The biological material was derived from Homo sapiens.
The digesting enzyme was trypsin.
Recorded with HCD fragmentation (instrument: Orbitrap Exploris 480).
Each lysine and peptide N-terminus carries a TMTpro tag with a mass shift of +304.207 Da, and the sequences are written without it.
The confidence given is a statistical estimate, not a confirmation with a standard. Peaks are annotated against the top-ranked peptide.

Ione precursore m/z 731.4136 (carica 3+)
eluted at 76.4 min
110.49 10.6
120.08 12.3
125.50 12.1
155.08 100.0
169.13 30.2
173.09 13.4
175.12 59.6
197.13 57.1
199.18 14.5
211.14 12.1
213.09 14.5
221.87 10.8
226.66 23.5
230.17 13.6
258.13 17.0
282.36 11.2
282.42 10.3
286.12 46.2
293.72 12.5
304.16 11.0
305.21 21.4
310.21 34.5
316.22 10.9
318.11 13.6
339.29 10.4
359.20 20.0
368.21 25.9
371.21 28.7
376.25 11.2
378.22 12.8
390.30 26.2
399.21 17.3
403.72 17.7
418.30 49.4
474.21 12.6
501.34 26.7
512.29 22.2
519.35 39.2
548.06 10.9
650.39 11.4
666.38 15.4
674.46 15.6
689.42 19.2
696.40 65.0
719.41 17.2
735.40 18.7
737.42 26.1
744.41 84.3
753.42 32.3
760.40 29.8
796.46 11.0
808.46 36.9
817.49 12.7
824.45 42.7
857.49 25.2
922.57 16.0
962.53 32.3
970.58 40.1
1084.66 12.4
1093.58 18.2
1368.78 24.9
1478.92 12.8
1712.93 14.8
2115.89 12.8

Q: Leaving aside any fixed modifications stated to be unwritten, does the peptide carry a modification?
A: Yes, specifically oxidation on M8.

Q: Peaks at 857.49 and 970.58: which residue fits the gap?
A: Peak-to-peak difference 113.09; matches leucine or isoleucine (L/I), residue mass 113.08.

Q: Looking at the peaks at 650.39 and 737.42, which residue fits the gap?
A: Between the peaks lies a gap of 87.03, matching serine (S), for which the residue mass is 87.03.

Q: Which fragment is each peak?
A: 175.12: y1, 304.16: y2, 305.21: cleaved tag, 310.21: int(LPV), 390.30: a1, 418.30: b1, 501.34: b2-H2O, 519.35: b2, 650.39: b3, 719.41: b4-H2O, 737.42: b4, 744.41: y6, 808.46: b5, 857.49: y7, 962.53: b7, 970.58: y8

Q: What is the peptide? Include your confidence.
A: ITMSAPGM[+15.9949]ILLPVIMER [fairly high, 95%]

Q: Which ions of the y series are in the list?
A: y1, y2, y6, y7 and y8.